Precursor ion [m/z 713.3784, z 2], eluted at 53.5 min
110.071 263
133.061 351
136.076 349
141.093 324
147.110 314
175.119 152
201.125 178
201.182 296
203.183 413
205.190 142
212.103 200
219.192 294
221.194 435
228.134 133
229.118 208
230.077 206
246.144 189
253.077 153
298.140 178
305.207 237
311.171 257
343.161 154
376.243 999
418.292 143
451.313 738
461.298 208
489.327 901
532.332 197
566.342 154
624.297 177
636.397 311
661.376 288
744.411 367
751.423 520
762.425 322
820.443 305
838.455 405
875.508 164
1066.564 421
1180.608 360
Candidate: [+304.2054]-AIFDSLDNLN, high
Mods: an iTRAQ 8-plex tag on the N-terminus
Share of listed intensity explained: 44%
Observed mass: 1424.742 Da
Cleavage: one end was not made by the enzyme
Order not shown by the fragments: L6-D7
Fragment annotation:
mz,ion
133.061,y1
228.134,y2-H2O
229.118,y2-NH3
230.077,DN internal
246.144,y2
343.161,y3-NH3
376.243,b1
489.327,b2
636.397,b3
751.423,b4
820.443,b5-H2O
838.455,b5
1066.564,b7
1180.608,b8

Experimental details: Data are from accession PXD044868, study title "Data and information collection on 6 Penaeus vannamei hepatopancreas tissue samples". Taxon: Penaeus vannamei. Conditions of this sample: material: hepatopancreas; treatment: white spot syndrome virus infection; time: 12 h post infection. Proteins were digested with trypsin. Spectrometer: Q Exactive HF.